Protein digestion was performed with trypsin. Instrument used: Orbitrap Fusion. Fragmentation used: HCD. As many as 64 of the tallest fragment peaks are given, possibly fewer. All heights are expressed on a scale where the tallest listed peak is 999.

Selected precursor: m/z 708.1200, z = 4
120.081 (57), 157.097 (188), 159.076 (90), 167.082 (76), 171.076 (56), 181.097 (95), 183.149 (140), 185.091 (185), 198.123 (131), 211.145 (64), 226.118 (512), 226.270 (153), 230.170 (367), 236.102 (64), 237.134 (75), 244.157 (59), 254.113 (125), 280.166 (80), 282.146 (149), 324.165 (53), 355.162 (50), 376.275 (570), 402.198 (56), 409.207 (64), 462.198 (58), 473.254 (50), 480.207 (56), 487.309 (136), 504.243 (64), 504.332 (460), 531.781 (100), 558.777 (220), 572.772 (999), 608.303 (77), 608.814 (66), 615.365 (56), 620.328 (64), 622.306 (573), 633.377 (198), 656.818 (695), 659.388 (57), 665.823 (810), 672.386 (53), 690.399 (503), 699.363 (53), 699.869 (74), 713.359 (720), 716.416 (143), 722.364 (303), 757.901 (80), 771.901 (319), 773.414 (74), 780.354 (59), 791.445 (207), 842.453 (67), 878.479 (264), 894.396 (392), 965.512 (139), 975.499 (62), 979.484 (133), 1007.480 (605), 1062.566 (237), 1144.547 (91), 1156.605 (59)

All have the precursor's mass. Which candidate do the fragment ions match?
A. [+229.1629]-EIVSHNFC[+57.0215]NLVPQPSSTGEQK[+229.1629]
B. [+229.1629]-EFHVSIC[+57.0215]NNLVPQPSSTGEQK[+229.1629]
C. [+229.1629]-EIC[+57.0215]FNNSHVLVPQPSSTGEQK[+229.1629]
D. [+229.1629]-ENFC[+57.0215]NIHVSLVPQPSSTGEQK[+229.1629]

D

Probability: 99%
Fragment ions:
120.081 Imm-F
157.097 int. PS-CO
159.076 int. TG
167.082 int. PS-H2O
185.091 int. PS
198.123 int. PQ-CO
226.118 int. PQ
230.170 intact tag
237.134 int. HV
244.157 y(2)-NH3++
324.165 int. HVS
376.275 y(1)
473.254 b(2)
487.309 y(2)-NH3
504.332 y(2)
531.781 y(8)++
572.772 b(7)++
615.365 y(3)-H2O
620.328 b(3)
622.306 b(8)++
633.377 y(3)
656.818 b(9)-H2O++
665.823 b(9)++
672.386 y(4)-H2O
690.399 y(4)
713.359 b(10)-H2O++
722.364 b(10)++
771.901 b(11)++
780.354 b(4)
791.445 y(5)
878.479 y(6)
894.396 b(5)
965.512 y(7)
979.484 a(6)
1007.480 b(6)
1062.566 y(8)
1144.547 b(7)